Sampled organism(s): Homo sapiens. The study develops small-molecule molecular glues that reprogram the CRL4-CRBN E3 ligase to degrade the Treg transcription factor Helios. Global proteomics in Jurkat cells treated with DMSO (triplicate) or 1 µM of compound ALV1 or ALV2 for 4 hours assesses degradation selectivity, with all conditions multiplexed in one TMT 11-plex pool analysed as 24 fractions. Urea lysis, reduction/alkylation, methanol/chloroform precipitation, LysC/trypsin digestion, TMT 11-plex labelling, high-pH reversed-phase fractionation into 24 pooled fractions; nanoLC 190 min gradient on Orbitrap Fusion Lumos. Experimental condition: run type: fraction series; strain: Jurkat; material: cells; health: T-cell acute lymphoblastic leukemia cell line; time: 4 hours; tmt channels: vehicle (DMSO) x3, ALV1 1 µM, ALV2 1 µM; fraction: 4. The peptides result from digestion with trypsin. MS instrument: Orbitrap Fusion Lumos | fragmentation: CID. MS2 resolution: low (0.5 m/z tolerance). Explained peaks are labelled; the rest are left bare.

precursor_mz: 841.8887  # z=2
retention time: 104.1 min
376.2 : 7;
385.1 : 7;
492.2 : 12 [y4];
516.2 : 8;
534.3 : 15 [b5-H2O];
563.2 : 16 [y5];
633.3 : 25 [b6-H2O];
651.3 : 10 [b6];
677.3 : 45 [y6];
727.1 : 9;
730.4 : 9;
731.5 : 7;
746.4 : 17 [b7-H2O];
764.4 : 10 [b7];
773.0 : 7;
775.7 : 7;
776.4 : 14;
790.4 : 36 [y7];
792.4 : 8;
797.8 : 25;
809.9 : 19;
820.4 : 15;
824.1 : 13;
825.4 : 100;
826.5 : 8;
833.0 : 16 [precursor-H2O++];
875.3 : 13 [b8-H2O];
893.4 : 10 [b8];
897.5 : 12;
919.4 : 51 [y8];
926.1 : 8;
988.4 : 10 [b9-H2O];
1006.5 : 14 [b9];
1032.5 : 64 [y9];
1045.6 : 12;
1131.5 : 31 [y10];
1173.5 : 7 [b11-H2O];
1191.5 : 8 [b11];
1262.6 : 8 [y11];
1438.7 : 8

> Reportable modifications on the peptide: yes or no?
None to report.

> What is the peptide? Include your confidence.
{"EFGSMVLELNASDDR": "high"}

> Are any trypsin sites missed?
Count: 0.

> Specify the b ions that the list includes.
b6, b7, b8, b9 and b11.

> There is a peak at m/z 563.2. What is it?
Peak m/z 563.2 -> y5: the last 5 residues (ASDDR), charge 1+.

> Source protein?
Replication factor C subunit 5 (RFC5, P40937), residues 82 to 96.